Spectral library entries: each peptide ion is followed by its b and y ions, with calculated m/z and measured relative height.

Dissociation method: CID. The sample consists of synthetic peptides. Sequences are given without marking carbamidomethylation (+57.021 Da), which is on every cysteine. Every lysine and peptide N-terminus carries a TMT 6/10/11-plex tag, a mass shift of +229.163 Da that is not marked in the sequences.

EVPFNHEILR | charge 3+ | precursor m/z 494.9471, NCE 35
175.119 : 26% <y1>; 288.203 : 12% <y2>;
334.198 : 50% <y5++>; 359.213 : 23% <b1>;
391.219 : 21% <y6++>; 401.287 : 57% <y3>;
458.281 : 93% <b2>; 464.754 : 5% <y7++>;
477.256 : 56% <b6++>; 513.280 : 13% <y8++>;
530.330 : 100% <y4>; 541.777 : 45% <b7++>;
555.334 : 7% <b3>; 562.814 : 9% <y9++>;
598.319 : 17% <b8++>; 654.861 : 16% <b9++>;
667.389 : 54% <y5>; 702.402 : 42% <b4>;
781.432 : 20% <y6>; 816.445 : 56% <b5>;
928.500 : 2% <y7>; 1025.553 : 2% <y8>

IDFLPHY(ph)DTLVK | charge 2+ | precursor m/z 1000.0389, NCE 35
343.254 : 5% <b1>; 376.276 : 31% <y1>;
458.281 : 51% <b2>; 475.344 : 9% <y2>;
476.776 : 2% <b6++>; 588.428 : 8% <y3>;
592.799 : 2% <y7++>; 598.291 : 2% <b7++>;
605.350 : 45% <b3>; 641.326 : 9% <y8++>;
655.805 : 2% <b8++>; 689.476 : 39% <y4>;
697.868 : 4% <y9++>; 706.328 : 2% <b9++>;
718.434 : 94% <b4>; 762.870 : 2% <b10++>;
771.402 : 6% <y10++>; 804.503 : 6% <y5>;
812.405 : 2% <b11++>; 815.486 : 3% <b5>;
828.915 : 8% <y11++>; 952.545 : 36% <b6>;
1047.532 : 7% <y6>; 1184.591 : 17% <y7>;
1195.575 : 4% <b7>; 1281.644 : 100% <y8>;
1310.602 : 18% <b8>; 1394.728 : 15% <y9>;
1411.650 : 4% <b9>; 1524.734 : 4% <b10>;
1541.797 : 28% <y10>; 1623.802 : 19% <b11>;
1656.824 : 5% <y11>

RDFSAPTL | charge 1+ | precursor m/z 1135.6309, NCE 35
330.202 : 1% <y3>; 386.271 : 33% <b1>;
501.298 : 61% <b2>; 648.367 : 13% <b3>;
735.399 : 33% <b4>; 806.436 : 94% <b5>;
903.489 : 9% <b6>; 1004.536 : 100% <b7>

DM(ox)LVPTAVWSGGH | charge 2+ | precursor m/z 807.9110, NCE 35
270.120 : 8% <y3>; 345.197 : 24% <b1>;
357.152 : 24% <y4>; 407.696 : 3% <y8++>;
456.222 : 5% <y9++>; 492.233 : 8% <b2>;
543.231 : 45% <y5>; 562.298 : 3% <y11++>;
605.317 : 18% <b3>; 642.299 : 21% <y6>;
704.385 : 100% <b4>; 713.337 : 32% <y7>;
814.384 : 5% <y8>; 902.485 : 16% <b6>;
911.437 : 82% <y9>; 973.523 : 24% <b7>;
1010.505 : 13% <y10>; 1072.591 : 58% <b8>;
1123.589 : 11% <y11>; 1258.670 : 24% <b9>;
1270.625 : 8% <y12>; 1345.702 : 16% <b10>;
1402.724 : 11% <b11>; 1459.745 : 39% <b12>

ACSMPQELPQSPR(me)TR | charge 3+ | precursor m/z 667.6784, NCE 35
272.172 : 4% <y4++>; 276.167 : 2% <y2>;
301.207 : 5% <b1>; 315.688 : 3% <y5++>;
379.717 : 1% <y6++>; 428.243 : 37% <y7++>;
461.238 : 9% <b2>; 484.785 : 86% <y8++>;
543.336 : 8% <y4>; 548.270 : 24% <b3>;
549.307 : 11% <y9++>; 613.336 : 10% <y10++>;
630.368 : 15% <y5>; 661.862 : 27% <y11++>;
679.310 : 100% <b4>; 727.383 : 6% <y12++>;
758.427 : 3% <y6>; 770.899 : 9% <y13++>;
776.363 : 1% <b5>; 850.914 : 15% <y14++>;
855.480 : 40% <y7>; 863.434 : 7% <b13++>;
904.422 : 14% <b6>; 913.958 : 21% <b14++>;
968.564 : 5% <y8>; 1033.464 : 69% <b7>;
1097.606 : 2% <y9>; 1146.548 : 27% <b8>;
1371.660 : 1% <b10>

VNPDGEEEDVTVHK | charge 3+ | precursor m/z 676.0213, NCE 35
257.171 : 25% <y2++>; 306.705 : 9% <y3++>;
329.239 : 5% <b1>; 357.229 : 12% <y4++>;
376.276 : 36% <y1>; 406.763 : 21% <y5++>;
443.282 : 24% <b2>; 464.277 : 8% <y6++>;
513.335 : 100% <y2>; 528.798 : 4% <y7++>;
593.319 : 5% <y8++>; 612.403 : 22% <y3>;
655.361 : 28% <b4>; 657.841 : 6% <y9++>;
686.351 : 13% <y10++>; 712.383 : 6% <b5>;
713.451 : 32% <y4>; 792.391 : 3% <y12++>;
812.519 : 5% <y5>; 825.894 : 21% <b13++>;
841.425 : 27% <b6>; 849.413 : 7% <y13++>;
927.546 : 5% <y6>; 970.468 : 11% <b7>;
1056.589 : 1% <y7>; 1099.510 : 11% <b8>;
1214.537 : 23% <b9>; 1313.606 : 7% <b10>;
1314.674 : 4% <y9>; 1414.654 : 4% <b11>;
1513.722 : 7% <b12>

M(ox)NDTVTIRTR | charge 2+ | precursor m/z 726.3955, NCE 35
377.206 : 2% <b1>; 432.268 : 5% <y3>;
481.275 : 7% <y8++>; 491.249 : 2% <b2>;
545.352 : 5% <y4>; 588.816 : 2% <b8++>;
606.275 : 73% <b3>; 646.399 : 5% <y5>;
707.323 : 7% <b4>; 745.468 : 2% <y6>;
846.516 : 100% <y7>; 907.439 : 5% <b6>;
961.543 : 5% <y8>; 1075.585 : 2% <y9>;
1176.624 : 2% <b8>; 1277.672 : 10% <b9>

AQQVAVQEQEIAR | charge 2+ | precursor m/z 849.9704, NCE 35
246.156 : 1% <y2>; 301.207 : 20% <b1>;
359.240 : 17% <y3>; 429.266 : 32% <b2>;
488.283 : 5% <y4>; 557.324 : 68% <b3>;
616.341 : 47% <y5>; 656.393 : 67% <b4>;
699.870 : 4% <y12++>; 727.430 : 79% <b5>;
745.384 : 17% <y6>; 826.498 : 72% <b6>;
873.442 : 36% <y7>; 954.557 : 36% <b7>;
972.511 : 39% <y8>; 1043.548 : 100% <y9>;
1083.600 : 42% <b8>; 1142.616 : 47% <y10>;
1211.658 : 10% <b9>; 1270.675 : 29% <y11>;
1340.701 : 24% <b10>; 1398.734 : 33% <y12>;
1453.785 : 10% <b11>; 1524.822 : 17% <b12>

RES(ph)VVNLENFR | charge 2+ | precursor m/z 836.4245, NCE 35
322.187 : 5% <y2>; 386.271 : 100% <b1>;
396.704 : 2% <y6++>; 436.230 : 50% <y3>;
440.728 : 1% <b5++>; 446.238 : 4% <y7++>;
497.750 : 29% <b6++>; 515.314 : 52% <b2>;
554.292 : 10% <b7++>; 565.273 : 29% <y4>;
579.271 : 4% <y9++>; 618.813 : 6% <b8++>;
643.792 : 4% <y10++>; 675.834 : 9% <b9++>;
678.357 : 73% <y5>; 682.312 : 5% <b3>;
749.369 : 10% <b10++>; 781.381 : 28% <b4>;
792.400 : 70% <y6>; 880.449 : 26% <b5>;
891.468 : 54% <y7>; 990.537 : 60% <y8>;
994.492 : 39% <b6>; 1107.576 : 11% <b7>;
1157.535 : 50% <y9>; 1236.619 : 38% <b8>;
1286.578 : 4% <y10>; 1350.662 : 9% <b9>;
1497.730 : 9% <b10>